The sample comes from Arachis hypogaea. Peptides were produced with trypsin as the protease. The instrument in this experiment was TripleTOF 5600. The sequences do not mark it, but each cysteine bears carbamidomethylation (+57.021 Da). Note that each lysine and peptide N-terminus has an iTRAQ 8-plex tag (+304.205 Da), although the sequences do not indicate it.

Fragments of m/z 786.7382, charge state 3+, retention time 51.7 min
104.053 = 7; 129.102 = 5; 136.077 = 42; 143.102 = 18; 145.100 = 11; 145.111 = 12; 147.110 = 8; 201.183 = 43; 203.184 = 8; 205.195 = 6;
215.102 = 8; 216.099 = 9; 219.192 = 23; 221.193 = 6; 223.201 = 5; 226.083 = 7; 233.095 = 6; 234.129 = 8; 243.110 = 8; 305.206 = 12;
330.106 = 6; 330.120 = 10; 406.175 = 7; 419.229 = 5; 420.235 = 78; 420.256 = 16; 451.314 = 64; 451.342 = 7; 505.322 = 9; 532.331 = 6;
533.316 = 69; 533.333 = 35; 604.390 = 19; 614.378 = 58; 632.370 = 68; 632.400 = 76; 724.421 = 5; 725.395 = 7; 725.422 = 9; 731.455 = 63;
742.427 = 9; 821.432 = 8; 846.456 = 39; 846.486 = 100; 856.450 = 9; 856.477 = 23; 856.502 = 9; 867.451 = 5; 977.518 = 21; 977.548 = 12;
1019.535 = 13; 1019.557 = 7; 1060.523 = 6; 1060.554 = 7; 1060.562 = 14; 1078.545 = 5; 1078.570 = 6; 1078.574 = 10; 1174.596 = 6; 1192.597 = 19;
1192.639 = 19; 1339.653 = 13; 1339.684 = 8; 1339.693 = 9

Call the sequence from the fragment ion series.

The uncharged mass of the precursor at m/z 786.7382 (3+) is 2357.193 Da.

y-ion series, C-terminus onward, starting at 19.018 (water plus a proton):
y1 451.314: +432.296 = K(+304.21)
y2 614.378: +163.064 = Y
y3 742.427: +128.049 = Q
y4 856.477: +114.050 = N
y5 1019.557: +163.080 = Y
Difference between MH+ and the last y ion: 1338.64 = residues left unassigned

We read the b series from the N-terminus, starting from a proton (1.007):
b1 420.235: +419.228 = D with the terminal +304.21
b2 533.316: +113.081 = L/I
b3 632.400: +99.084 = V
b4 731.455: +99.055 = V
b5 846.486: +115.031 = D
b6 977.518: +131.032 = M
b7 1078.574: +101.056 = T
b9 1339.684: +261.110 = a gap (could be F + N, in either order)

Combined: DLVVDMT[gap 261.110]YNQYK. These steps give only the mass of each gap. Each L may be isoleucine.

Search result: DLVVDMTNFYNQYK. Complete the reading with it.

- NF: calculated 261.111, observed 261.110
The peptide's calculated mass is 2357.219 Da.

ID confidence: 99%
Ion assignments:
| m/z | ion |
|---|---|
| 104.05 | M immonium |
| 136.08 | Y immonium |
| 215.10 | internal VD |
| 233.10 | internal MT |
| 243.11 | internal NQ |
| 420.24 | b(1) |
| 451.31 | y(1) |
| 505.32 | a(2) |
| 533.32 | b(2) |
| 604.39 | a(3) |
| 614.38 | y(2) |
| 632.40 | b(3) |
| 724.42 | y(3)-H2O |
| 725.42 | y(3)-NH3 |
| 731.46 | b(4) |
| 742.43 | y(3) |
| 846.49 | b(5) |
| 856.48 | y(4) |
| 977.52 | b(6) |
| 1019.56 | y(5) |
| 1060.56 | b(7)-H2O |
| 1078.57 | b(7) |
| 1174.60 | b(8)-H2O |
| 1192.64 | b(8) |
| 1339.68 | b(9) |